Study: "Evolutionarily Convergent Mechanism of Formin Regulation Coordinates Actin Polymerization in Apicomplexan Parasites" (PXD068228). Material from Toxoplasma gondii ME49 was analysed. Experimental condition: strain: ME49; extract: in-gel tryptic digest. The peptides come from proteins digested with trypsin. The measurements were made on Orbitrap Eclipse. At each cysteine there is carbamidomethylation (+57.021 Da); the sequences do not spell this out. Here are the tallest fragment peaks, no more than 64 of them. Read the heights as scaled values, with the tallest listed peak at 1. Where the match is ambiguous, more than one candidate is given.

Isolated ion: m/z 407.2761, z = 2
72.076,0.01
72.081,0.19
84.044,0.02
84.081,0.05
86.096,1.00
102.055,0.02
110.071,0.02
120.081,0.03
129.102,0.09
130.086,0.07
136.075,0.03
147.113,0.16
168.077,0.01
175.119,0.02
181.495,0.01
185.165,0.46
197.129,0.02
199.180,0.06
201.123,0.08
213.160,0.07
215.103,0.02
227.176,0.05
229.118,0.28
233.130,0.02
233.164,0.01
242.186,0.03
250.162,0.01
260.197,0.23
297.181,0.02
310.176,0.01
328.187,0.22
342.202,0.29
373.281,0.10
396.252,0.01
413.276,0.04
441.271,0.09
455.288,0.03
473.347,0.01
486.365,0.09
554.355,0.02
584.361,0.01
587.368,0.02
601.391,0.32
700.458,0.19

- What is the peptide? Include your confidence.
  LVDLLIK
ID confidence: 99%
Close rivals: -

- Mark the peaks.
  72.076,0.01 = unknown
72.081,0.19 = imm(V)
84.044,0.02 = unknown
84.081,0.05 = imm(K-NH3)
86.096,1.00 = imm(L/I)
102.055,0.02 = unknown
110.071,0.02 = unknown
120.081,0.03 = unknown
129.102,0.09 = y_1-H2O
130.086,0.07 = y_1-NH3
136.075,0.03 = unknown
147.113,0.16 = y_1
168.077,0.01 = unknown
175.119,0.02 = unknown
181.495,0.01 = unknown
185.165,0.46 = a_2
197.129,0.02 = unknown
199.180,0.06 = LL-CO internal
201.123,0.08 = DL-CO internal
213.160,0.07 = b_2
215.103,0.02 = VD internal
227.176,0.05 = LL internal
229.118,0.28 = DL internal
233.130,0.02 = unknown
233.164,0.01 = unknown
242.186,0.03 = y_2-H2O
250.162,0.01 = unknown
260.197,0.23 = y_2
297.181,0.02 = unknown
310.176,0.01 = b_3-H2O
328.187,0.22 = b_3
342.202,0.29 = DLL internal
373.281,0.10 = y_3
396.252,0.01 = unknown
413.276,0.04 = a_4
441.271,0.09 = b_4
455.288,0.03 = DLLI internal
473.347,0.01 = unknown
486.365,0.09 = y_4
554.355,0.02 = b_5
584.361,0.01 = y_5-NH3
587.368,0.02 = unknown
601.391,0.32 = y_5
700.458,0.19 = y_6

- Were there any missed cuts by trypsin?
  No missed cleavages.

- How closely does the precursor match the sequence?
  The calculated m/z is 407.2758, so the error is +0.6 ppm.